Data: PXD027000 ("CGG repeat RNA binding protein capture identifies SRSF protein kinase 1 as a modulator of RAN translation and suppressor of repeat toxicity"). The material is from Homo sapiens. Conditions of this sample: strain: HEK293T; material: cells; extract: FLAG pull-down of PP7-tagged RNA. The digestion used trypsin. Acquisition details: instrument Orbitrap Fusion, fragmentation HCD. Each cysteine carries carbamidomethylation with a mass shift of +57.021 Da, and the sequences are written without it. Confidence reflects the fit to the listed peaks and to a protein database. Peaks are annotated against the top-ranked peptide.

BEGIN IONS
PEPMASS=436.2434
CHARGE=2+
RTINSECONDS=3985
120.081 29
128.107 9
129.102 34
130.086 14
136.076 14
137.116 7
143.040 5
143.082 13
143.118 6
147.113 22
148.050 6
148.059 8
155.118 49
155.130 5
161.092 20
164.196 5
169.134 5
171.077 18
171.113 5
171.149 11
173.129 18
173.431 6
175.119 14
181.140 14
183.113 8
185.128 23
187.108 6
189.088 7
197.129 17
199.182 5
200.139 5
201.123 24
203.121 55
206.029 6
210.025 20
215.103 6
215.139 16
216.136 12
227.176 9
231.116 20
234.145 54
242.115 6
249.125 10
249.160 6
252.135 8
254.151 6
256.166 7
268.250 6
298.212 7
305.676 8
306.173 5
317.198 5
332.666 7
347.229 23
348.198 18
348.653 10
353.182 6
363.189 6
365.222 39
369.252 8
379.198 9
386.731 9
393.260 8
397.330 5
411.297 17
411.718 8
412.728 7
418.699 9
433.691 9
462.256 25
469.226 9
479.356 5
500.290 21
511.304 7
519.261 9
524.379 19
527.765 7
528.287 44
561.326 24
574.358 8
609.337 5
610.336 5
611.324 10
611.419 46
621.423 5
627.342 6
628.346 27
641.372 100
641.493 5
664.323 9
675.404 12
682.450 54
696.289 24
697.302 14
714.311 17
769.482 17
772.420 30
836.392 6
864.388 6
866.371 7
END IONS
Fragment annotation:
181.140	y1
365.222	y3
528.287	y4
641.372	y5
772.420	y6
231.116	b2
348.198	y3-NH3
203.121	a2
136.076	Imm-Y
Likeliest peptide: VMLYPSR[Label:13C(6)] (confidence 0.99)
Mods: a heavy SILAC label on R7
Cleavages seen: 5 of 6
From protein: Large ribosomal subunit protein eL33 (RPL35A, P18077)
Species: Homo sapiens
Order taken from the database: P5-S6